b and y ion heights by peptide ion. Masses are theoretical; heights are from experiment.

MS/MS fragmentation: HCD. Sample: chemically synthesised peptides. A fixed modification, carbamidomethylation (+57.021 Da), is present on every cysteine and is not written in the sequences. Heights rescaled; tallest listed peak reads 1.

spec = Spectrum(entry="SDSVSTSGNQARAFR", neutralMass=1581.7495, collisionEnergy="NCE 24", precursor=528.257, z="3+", mass_to_charge=[175.119, 203.066, 290.098, 389.167, 460.246, 476.199, 503.762, 554.286, 597.802, 647.337, 690.853, 748.366], height=[0.01, 0.09, 0.07, 0.03, 0.05, 0.02, 0.11, 0.20, 1.00, 0.16, 0.28, 0.02], ion=["y1", "b2", "b3", "b4", "y8^2+", "b5", "y9^2+", "y10^2+", "y11^2+", "y12^2+", "y13^2+", "y14^2+"])

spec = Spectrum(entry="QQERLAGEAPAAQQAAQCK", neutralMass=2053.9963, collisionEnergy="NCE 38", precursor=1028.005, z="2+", mass_to_charge=[147.113, 257.124, 307.143, 435.202, 492.249, 506.239, 542.268, 576.294, 577.276, 611.812, 655.352, 675.842, 705.335, 726.389, 739.871, 775.390, 783.411, 833.393, 904.431, 912.453, 983.490, 1072.520, 1143.557, 1151.580, 1222.617, 1350.676, 1478.735, 1549.772, 1620.809], height=[0.13, 0.10, 1.00, 0.18, 0.12, 0.48, 0.10, 0.06, 0.32, 0.13, 0.05, 0.05, 0.12, 0.14, 0.10, 0.11, 0.04, 0.04, 0.11, 0.66, 0.74, 0.18, 0.11, 0.23, 0.32, 0.23, 0.11, 0.05, 0.04], ion=["y1", "b2", "y2", "y3", "b9^2+", "y4", "b4", "b11^2+", "y5", "b12^2+", "b5", "b13^2+", "y6", "b6", "b14^2+", "b15^2+", "b7", "y7", "y8", "b8", "b9", "y10", "y11", "b11", "b12", "b13", "b14", "b15", "b16"])

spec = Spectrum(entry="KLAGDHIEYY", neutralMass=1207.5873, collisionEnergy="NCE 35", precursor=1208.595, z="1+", mass_to_charge=[182.081, 242.186, 313.223, 345.145, 370.245, 485.272, 622.331, 724.330, 735.415, 839.357, 864.457, 896.378, 967.416, 1027.521, 1080.500], height=[0.02, 0.02, 0.06, 0.06, 0.05, 0.31, 1.00, 0.36, 1.00, 0.03, 0.70, 0.06, 0.11, 0.39, 0.05], ion=["y1", "b2", "b3", "y2", "b4", "b5", "b6", "y5", "b7", "y6", "b8", "y7", "y8", "b9", "y9"])

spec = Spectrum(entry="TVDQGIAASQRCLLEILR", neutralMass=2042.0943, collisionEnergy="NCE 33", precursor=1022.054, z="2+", mass_to_charge=[175.119, 201.123, 288.203, 316.150, 401.287, 444.209, 501.230, 530.330, 600.848, 614.314, 643.414, 644.364, 679.882, 685.352, 715.401, 800.454, 821.914, 864.483, 916.528, 921.996, 971.531, 1127.580, 1513.779, 1642.822, 1868.990], height=[0.15, 0.04, 0.02, 0.01, 0.10, 0.01, 0.03, 0.01, 0.01, 0.01, 0.02, 0.01, 0.02, 0.01, 0.02, 0.02, 0.01, 1.00, 0.04, 0.03, 0.01, 0.02, 0.01, 0.03, 0.01], ion=["y1", "b2", "y2", "b3", "y3", "b4", "b5", "y4", "y9^2+", "b6", "y5", "y10^2+", "y11^2+", "b7", "y12^2+", "y14^2+", "b15^2+", "y15^2+", "y7", "y16^2+", "y17^2+", "b11", "b14", "b15", "b17"])

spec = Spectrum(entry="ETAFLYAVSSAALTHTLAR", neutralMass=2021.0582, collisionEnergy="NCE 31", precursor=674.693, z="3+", mass_to_charge=[175.119, 231.098, 246.156, 299.177, 302.135, 349.701, 359.240, 406.243, 441.761, 449.203, 460.288, 477.280, 520.796, 562.287, 564.312, 597.347, 613.846, 649.365, 698.394, 725.350, 730.896, 787.438, 796.388, 811.478, 860.973, 882.516, 896.491, 953.553, 1040.585, 1127.617, 1226.685, 1297.722, 1460.786], height=[0.12, 0.20, 0.09, 0.03, 0.36, 0.05, 0.10, 0.06, 0.10, 0.14, 0.25, 0.11, 0.27, 0.06, 0.82, 0.45, 0.68, 0.89, 0.70, 0.02, 1.00, 0.36, 0.02, 0.52, 0.10, 0.67, 0.09, 0.36, 0.42, 0.97, 0.23, 0.13, 0.05], ion=["y1", "b2", "y2", "y5^2+", "b3", "y6^2+", "y3", "y7^2+", "y8^2+", "b4", "y4", "y9^2+", "y10^2+", "b5", "y11^2+", "y5", "y12^2+", "y13^2+", "y6", "b6", "y14^2+", "y15^2+", "b7", "y7", "y16^2+", "y8", "y17^2+", "y9", "y10", "y11", "y12", "y13", "y14"])

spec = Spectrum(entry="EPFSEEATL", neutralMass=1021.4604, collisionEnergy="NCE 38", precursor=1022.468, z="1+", mass_to_charge=[132.102, 227.103, 233.150, 374.171, 461.203, 590.246], height=[0.12, 0.87, 0.72, 0.35, 1.00, 0.64], ion=["y1", "b2", "y2", "b3", "b4", "b5"])

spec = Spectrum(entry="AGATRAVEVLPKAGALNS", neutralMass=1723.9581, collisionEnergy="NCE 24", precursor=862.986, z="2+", mass_to_charge=[200.103, 220.093, 333.177, 404.214, 428.238, 457.252, 461.235, 484.780, 528.289, 532.273, 533.306, 597.354, 627.357, 632.872, 660.367, 661.383, 696.902, 753.444, 756.400, 757.420, 763.438, 798.957, 810.465, 827.468, 855.468, 870.504, 968.552, 969.573, 1065.605, 1098.615, 1193.700, 1264.737, 1268.721, 1392.796], height=[0.02, 0.03, 0.02, 0.01, 0.02, 0.03, 0.03, 0.01, 0.02, 0.09, 0.02, 0.01, 0.08, 0.15, 0.02, 0.07, 0.05, 0.08, 0.12, 0.48, 0.01, 0.01, 0.33, 0.02, 0.38, 0.14, 1.00, 0.29, 0.02, 0.03, 0.12, 0.05, 0.01, 0.01], ion=["b3", "y2", "y3", "y4", "b9^2+", "b5", "y5", "b10^2+", "b6", "y6", "b11^2+", "b12^2+", "b7", "b13^2+", "y7", "b14^2+", "b15^2+", "b16^2+", "b8", "y8", "y15^2+", "y16^2+", "b17^2+", "y17^2+", "b9", "y9", "b10", "y10", "b11", "y11", "b12", "b13", "y13", "b15"])

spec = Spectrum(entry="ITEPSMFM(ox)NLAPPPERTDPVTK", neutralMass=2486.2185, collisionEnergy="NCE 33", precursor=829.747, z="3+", mass_to_charge=[147.113, 215.139, 248.160, 344.182, 347.229, 444.282, 521.780, 570.306, 618.833, 654.351, 659.307, 710.893, 767.915, 806.375, 816.457, 841.433, 914.967, 980.487, 1024.003, 1042.553, 1067.454, 1072.529, 1139.605, 1187.574, 1236.658, 1307.695, 1420.779, 1534.822], height=[0.14, 0.24, 0.37, 0.02, 0.03, 0.88, 0.04, 0.29, 0.87, 0.19, 0.02, 0.04, 0.05, 0.03, 0.05, 0.06, 0.06, 0.02, 0.05, 0.13, 0.03, 0.19, 0.22, 0.02, 1.00, 0.21, 0.03, 0.04], ion=["y1", "b2", "y2", "b3", "y3", "y4", "y9^2+", "y10^2+", "y11^2+", "y12^2+", "b6", "y13^2+", "y14^2+", "b7", "y7", "y15^2+", "y16^2+", "y17^2+", "y18^2+", "y9", "b9", "y19^2+", "y10", "y21^2+", "y11", "y12", "y13", "y14"])

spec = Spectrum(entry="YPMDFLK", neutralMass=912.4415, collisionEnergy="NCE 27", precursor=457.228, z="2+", mass_to_charge=[147.113, 260.197, 261.123, 327.170, 375.696, 392.164, 407.265, 507.191, 522.292, 653.333, 750.385, 767.343], height=[0.07, 0.02, 0.05, 0.01, 1.00, 0.01, 0.06, 0.01, 0.07, 0.26, 0.50, 0.01], ion=["y1", "y2", "b2", "y5^2+", "y6^2+", "b3", "y3", "b4", "y4", "y5", "y6", "b6"])

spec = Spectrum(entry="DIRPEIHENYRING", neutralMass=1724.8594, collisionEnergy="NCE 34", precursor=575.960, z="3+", mass_to_charge=[190.082, 229.118, 385.219, 431.233, 459.267, 482.272, 495.754, 501.741, 552.775, 558.283, 611.315, 622.331, 634.307, 671.331, 712.357, 724.399, 736.374, 749.381, 861.458, 865.416, 1002.475], height=[0.05, 0.08, 0.12, 0.40, 0.08, 0.08, 0.25, 0.58, 0.14, 0.31, 0.91, 0.19, 0.07, 0.19, 0.06, 1.00, 0.70, 0.05, 0.09, 0.94, 0.09], ion=["y2", "b2", "b3", "b7^2+", "y4", "b4", "b8^2+", "y8^2+", "b9^2+", "y9^2+", "b5", "y5", "b10^2+", "y11^2+", "b11^2+", "b6", "y6", "y12^2+", "b7", "y7", "y8"])

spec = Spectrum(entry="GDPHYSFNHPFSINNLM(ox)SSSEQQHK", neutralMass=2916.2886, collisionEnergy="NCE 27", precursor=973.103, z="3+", mass_to_charge=[284.172, 407.167, 412.230, 570.231, 650.281, 709.820, 756.363, 766.362, 809.878, 843.396, 864.382, 883.412, 920.924, 930.428, 931.939, 1055.433, 1057.490, 1077.463, 1174.540, 1190.547, 1256.072, 1324.601, 1418.633], height=[0.22, 0.28, 0.19, 0.27, 0.22, 0.20, 0.17, 0.14, 0.15, 0.44, 0.34, 0.55, 0.29, 0.65, 1.00, 0.31, 0.15, 0.39, 0.64, 0.33, 0.67, 0.16, 0.21], ion=["y2", "b4", "y3", "b5", "b11^2+", "y12^2+", "y6", "y13^2+", "y14^2+", "y7", "b15^2+", "y15^2+", "b16^2+", "y8", "y16^2+", "b9", "y18^2+", "y9", "y20^2+", "y10", "y21^2+", "y22^2+", "y12"])

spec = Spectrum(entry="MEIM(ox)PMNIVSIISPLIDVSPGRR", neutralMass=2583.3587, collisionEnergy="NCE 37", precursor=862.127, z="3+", mass_to_charge=[175.119, 261.090, 336.201, 374.174, 598.841, 655.383, 671.395, 755.441, 804.975, 861.517, 1032.585, 1109.643, 1309.759], height=[0.74, 1.00, 0.21, 0.37, 0.15, 0.16, 0.57, 0.38, 0.39, 0.51, 0.89, 0.23, 0.14], ion=["y1", "b2", "y6^2+", "b3", "y11^2+", "y12^2+", "y6", "y14^2+", "y15^2+", "y16^2+", "y19^2+", "y10", "y12"])

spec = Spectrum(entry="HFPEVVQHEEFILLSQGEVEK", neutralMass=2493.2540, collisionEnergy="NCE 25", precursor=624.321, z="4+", mass_to_charge=[147.113, 276.155, 285.135, 345.177, 388.693, 445.235, 498.245, 504.266, 552.267, 558.319, 561.288, 602.646, 616.788, 664.339, 689.346, 690.323, 746.865, 776.378, 803.407, 859.949, 889.463, 1002.547], height=[0.14, 0.02, 0.15, 0.02, 0.09, 0.09, 0.02, 0.02, 0.02, 0.06, 0.25, 0.02, 0.11, 0.03, 0.18, 0.75, 1.00, 0.61, 0.64, 0.08, 0.25, 0.08], ion=["y1", "y2", "b2", "y6^2+", "y7^2+", "y8^2+", "b12^3+", "y4", "b9^2+", "y10^2+", "y5", "b15^3+", "b10^2+", "b17^3+", "y6", "b11^2+", "b12^2+", "y7", "b13^2+", "b14^2+", "y8", "y9"])

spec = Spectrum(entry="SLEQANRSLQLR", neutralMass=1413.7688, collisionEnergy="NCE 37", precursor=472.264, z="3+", mass_to_charge=[175.119, 201.123, 288.203, 330.166, 386.743, 416.262, 443.764, 479.283, 529.346, 543.312, 607.834, 616.378, 664.376, 799.406], height=[0.18, 0.13, 0.05, 0.01, 0.02, 0.07, 0.06, 0.19, 0.05, 0.41, 1.00, 0.13, 0.06, 0.03], ion=["y1", "b2", "y2", "b3", "y6^2+", "y3", "y7^2+", "y8^2+", "y4", "y9^2+", "y10^2+", "y5", "y11^2+", "b7"])